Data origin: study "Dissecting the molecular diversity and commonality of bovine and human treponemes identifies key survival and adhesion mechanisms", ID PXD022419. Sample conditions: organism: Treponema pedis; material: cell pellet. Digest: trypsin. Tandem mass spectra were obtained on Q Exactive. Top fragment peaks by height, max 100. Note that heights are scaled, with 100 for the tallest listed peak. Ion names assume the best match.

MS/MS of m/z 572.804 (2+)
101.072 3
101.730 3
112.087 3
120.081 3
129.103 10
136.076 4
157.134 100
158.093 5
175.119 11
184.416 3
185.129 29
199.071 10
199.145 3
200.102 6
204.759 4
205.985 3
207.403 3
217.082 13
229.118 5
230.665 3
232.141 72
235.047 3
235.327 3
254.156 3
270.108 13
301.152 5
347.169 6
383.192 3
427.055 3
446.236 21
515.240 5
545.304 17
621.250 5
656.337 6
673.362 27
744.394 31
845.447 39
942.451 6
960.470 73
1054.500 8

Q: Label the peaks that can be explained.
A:
175.119: y1
232.141: y2
347.169: y3
446.236: y4
545.304: y5
673.362: y6
744.394: y7
845.447: y8
960.470: y9
185.129: b2
158.093: y1-NH3
656.337: y6-NH3
383.192: b4-H2O
157.134: a2
199.071: internal DT-H2O
199.145: internal VV
200.102: internal AQ
217.082: internal DT
229.118: internal ID
301.152: internal TAQ
101.072: imm Q
112.087: imm R-NH3

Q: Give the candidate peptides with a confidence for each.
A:
* AIDTAQVVDGR - high

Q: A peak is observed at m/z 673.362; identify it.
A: m/z 673.362, ion y6, the last 6 residues (QVVDGR), charge 1+.

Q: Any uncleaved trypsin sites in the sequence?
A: Missed sites: 0.

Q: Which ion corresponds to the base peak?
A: m/z 157.134 is a2: the first 2 residues (AI), charge 1+, minus CO.